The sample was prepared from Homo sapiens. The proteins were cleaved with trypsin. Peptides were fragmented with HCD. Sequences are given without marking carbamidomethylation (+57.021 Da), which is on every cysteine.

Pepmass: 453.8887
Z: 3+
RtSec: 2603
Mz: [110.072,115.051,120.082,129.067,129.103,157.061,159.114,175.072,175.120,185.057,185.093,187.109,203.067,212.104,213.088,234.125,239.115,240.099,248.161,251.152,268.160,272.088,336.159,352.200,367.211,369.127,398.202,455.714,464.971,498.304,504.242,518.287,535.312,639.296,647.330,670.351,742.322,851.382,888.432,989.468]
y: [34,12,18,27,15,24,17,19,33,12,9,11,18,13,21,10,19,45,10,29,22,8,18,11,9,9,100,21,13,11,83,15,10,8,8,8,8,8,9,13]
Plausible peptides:
1. (pyro)-QQLPDMEFGRR, 99%
Modified residues: cyclisation to pyroglutamate on the N-terminus | Elemental formula: C58H90N18O18S | Calculated mass: 1358.6401 Da | Bonds covered: 6 of 10 | Source protein: Peptidylprolyl isomerase domain and WD repeat-containing protein 1 (PPWD1, Q96BP3) | Observed mass: 1358.644 Da | Order not shown by the fragments: Q1-Q2, M6-E7, F8-R10
Interpreted peaks:
m/z 175.120: y1
m/z 535.312: y4
m/z 268.160: y4^2
m/z 398.202: y6^2
m/z 455.714: y7^2
m/z 504.242: y8^2
m/z 240.099: b2
m/z 518.287: y4-NH3
m/z 647.330: y5-NH3
m/z 989.468: y8-H2O
m/z 336.159: b3-NH3
m/z 212.104: a2
m/z 185.093: int(PD-CO)
m/z 213.088: int(PD)
m/z 120.082: immonium F